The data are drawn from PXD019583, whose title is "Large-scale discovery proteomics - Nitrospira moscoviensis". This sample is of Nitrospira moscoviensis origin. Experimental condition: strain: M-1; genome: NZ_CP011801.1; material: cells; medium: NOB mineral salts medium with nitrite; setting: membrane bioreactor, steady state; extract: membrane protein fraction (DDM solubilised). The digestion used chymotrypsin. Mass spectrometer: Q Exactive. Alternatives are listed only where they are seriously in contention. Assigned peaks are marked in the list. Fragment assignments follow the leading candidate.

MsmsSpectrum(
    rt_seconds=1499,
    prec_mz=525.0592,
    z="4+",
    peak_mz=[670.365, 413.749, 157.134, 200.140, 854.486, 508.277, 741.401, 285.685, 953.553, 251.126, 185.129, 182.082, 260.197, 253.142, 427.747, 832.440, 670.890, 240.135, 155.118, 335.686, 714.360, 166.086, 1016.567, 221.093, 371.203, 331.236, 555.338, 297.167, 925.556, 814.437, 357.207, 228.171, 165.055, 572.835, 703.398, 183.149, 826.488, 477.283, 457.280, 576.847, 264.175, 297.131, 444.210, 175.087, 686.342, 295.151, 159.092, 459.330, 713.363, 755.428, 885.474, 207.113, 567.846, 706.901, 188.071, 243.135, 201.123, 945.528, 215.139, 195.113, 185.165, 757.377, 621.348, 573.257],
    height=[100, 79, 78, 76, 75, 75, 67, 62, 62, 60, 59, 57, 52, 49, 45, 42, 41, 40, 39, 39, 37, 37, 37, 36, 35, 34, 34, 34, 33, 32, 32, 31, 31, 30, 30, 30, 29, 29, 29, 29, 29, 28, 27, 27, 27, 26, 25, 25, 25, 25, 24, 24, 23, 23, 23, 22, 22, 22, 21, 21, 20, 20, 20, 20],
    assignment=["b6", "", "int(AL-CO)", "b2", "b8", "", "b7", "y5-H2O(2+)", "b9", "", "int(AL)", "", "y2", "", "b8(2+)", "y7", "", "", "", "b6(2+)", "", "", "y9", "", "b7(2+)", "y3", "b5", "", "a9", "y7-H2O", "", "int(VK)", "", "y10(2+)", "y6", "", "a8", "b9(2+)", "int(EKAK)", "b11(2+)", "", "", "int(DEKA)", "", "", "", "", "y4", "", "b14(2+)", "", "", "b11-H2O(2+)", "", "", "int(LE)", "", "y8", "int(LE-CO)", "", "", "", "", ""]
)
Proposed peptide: AKRQADALVKALEDEKAKL, very high, 99%
Formula: C91H161N27O29 | Precursor error: +5.9 ppm | Intensity explained: 55% | Bonds covered: 14 of 18 | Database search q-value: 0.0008 | From protein: OmpA-like domain-containing protein (NITMOv2_2507, A0A0K2GD97) | Taxon: Nitrospira moscoviensis | Cleavage: one end was not made by the enzyme | Residues the ladder does not order: A1-K2, R3-A5, K18-L19